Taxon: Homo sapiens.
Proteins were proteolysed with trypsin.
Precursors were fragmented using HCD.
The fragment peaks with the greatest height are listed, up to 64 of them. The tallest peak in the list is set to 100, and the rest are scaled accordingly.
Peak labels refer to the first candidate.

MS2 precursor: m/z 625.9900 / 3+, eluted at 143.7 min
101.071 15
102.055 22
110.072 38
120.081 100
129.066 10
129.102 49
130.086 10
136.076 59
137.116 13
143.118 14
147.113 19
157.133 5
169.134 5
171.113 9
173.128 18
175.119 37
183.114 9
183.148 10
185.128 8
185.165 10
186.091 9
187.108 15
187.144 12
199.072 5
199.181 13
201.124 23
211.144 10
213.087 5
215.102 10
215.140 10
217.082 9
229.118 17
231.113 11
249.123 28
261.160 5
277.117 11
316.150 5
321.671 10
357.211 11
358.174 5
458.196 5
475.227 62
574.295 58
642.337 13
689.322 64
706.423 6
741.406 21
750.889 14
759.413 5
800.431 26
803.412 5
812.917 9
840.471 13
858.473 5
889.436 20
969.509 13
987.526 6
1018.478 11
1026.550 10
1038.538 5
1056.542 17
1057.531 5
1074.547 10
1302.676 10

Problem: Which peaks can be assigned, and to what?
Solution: 120.081: imm F | 689.322: y6 | 475.227: y4 | 574.295: y5 | 175.119: y1 | 249.123: a2 | 800.431: y14++ | 201.124: int(SL) | 102.055: a1 | 741.406: b6-H2O | 889.436: y8 | 173.128: int(SL-CO) | 229.118: int(VE) | 1056.542: b9-H2O | 187.108: int(DV-CO) | 101.071: imm Q | 750.889: y13++ | 840.471: b7-H2O | 969.509: b8-H2O | 642.337: b5-H2O | 1018.478: y9 | 277.117: b2 | 1074.547: b9 | 1302.676: b11 | 321.671: b5-H2O++ | 215.102: int(DV) | 183.114: int(SL-H2O) | 217.082: int(ES) | 987.526: b8 | 458.196: y4-NH3 | 858.473: b7 | 316.150: int(VES) | 358.174: b3-H2O | 1057.531: b9-NH3 | 759.413: b6 | 199.072: int(ES-H2O)

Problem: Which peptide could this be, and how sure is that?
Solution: EFVQRVVESLDVGQDR - 99%

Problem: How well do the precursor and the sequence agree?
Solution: By calculation the m/z is 625.9902, which means an error of -0.2 ppm.

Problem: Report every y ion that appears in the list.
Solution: y1, y4, y5, y6, y8, y9, y13 and y14.

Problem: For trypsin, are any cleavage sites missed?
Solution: Count: 1. Location: after R5.